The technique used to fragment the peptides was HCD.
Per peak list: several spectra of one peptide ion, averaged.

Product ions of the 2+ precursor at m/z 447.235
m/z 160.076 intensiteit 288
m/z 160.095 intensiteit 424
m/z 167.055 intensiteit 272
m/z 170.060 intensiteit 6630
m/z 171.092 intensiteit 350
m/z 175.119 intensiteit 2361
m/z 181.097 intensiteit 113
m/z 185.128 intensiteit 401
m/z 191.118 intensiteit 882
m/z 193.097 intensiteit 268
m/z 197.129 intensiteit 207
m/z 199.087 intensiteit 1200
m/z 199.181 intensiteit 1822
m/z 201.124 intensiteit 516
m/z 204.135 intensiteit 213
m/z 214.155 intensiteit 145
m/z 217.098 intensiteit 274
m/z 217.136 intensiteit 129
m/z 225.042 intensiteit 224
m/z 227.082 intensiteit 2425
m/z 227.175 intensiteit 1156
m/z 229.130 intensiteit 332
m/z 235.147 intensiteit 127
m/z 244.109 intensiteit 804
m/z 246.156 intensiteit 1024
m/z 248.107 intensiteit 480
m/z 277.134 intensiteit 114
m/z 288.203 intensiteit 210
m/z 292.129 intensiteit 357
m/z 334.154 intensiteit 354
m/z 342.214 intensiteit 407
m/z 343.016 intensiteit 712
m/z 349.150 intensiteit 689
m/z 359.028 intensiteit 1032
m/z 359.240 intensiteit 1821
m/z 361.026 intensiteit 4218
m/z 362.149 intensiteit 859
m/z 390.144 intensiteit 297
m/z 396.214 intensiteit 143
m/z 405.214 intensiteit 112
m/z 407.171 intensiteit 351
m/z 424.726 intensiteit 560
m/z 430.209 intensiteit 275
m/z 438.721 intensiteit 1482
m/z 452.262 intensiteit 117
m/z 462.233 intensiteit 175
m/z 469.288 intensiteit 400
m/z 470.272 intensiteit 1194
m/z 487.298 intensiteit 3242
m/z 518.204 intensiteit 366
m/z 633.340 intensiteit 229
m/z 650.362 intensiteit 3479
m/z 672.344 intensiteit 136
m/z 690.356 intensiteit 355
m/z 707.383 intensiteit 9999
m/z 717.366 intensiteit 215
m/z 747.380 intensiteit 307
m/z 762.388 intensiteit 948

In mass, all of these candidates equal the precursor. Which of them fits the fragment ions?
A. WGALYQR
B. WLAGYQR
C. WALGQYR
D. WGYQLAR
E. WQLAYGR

Choose D, WGYQLAR.

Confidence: 99%
Assignments: 175.119 (y1); 185.128 (internal LA); 229.130 (y2-17); 244.109 (b2); 246.156 (y2); 292.129 (internal YQ); 342.214 (y3-17); 349.150 (internal GYQ); 359.240 (y3); 405.214 (internal YQL); 407.171 (b3); 438.721 (p-17(2+)); 462.233 (internal GYQL); 469.288 (y4-18); 470.272 (y4-17); 487.298 (y4); 518.204 (b4-17); 633.340 (y5-17); 650.362 (y5); 690.356 (y6-17); 707.383 (y6)